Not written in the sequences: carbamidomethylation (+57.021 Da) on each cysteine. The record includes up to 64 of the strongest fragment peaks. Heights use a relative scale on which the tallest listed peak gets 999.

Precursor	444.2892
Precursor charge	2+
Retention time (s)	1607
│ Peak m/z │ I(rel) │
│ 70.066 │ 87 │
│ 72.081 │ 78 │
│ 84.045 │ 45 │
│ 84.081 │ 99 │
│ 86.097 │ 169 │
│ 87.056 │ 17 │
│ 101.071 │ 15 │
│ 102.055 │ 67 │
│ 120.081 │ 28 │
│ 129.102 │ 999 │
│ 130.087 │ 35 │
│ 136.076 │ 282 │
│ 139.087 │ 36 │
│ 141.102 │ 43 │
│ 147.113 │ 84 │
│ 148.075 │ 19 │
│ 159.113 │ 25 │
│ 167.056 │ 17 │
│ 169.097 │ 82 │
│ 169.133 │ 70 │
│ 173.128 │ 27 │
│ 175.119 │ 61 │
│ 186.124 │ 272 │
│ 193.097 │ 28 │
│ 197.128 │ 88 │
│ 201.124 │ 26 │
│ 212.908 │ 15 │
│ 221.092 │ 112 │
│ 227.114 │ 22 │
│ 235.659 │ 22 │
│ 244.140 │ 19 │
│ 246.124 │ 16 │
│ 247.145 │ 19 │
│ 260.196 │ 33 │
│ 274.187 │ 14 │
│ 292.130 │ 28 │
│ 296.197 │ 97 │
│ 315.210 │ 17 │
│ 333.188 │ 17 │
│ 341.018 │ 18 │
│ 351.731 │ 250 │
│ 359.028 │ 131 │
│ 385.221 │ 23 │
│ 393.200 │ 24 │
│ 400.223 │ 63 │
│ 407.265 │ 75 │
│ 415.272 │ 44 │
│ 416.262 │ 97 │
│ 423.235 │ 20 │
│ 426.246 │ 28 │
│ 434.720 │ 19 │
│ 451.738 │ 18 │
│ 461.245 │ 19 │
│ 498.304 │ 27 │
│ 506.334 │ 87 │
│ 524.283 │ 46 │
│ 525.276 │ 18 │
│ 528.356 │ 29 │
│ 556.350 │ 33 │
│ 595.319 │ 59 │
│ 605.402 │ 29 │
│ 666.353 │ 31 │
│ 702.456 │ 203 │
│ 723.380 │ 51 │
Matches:
#1 GKPVVFLK (0.99)
Modifications: none; Monoisotopic mass: 886.5640 Da; Protein's organism: Mus musculus; Observed mass: 886.564 Da
Peak identities: 147.113: y1; 260.196: y2; 407.265: y3; 506.334: y4; 605.402: y5; 702.456: y6; 351.731: y6++; 186.124: b2; 129.102: y1-H2O; 130.087: y1-NH3; 169.097: b2-NH3; 296.197: PVV internal; 556.350: PVVFL internal; 70.066: imm. P; 72.081: imm. V; 84.081: imm. K-NH3; 86.097: imm. L/I; 120.081: imm. F
Likely interfering peptide: YGAATFTR, charge 2, m/z 443.73; its peaks: 175.119: y1; 221.092: b2; 292.130: b3; 423.235: y3; 524.283: y4; 595.319: y5; 666.353: y6; 723.380: y7

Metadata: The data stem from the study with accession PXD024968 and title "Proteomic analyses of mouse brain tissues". Origin (species): Mus musculus. Protein cleavage by trypsin. Acquisition details: instrument Q Exactive HF, fragmentation HCD.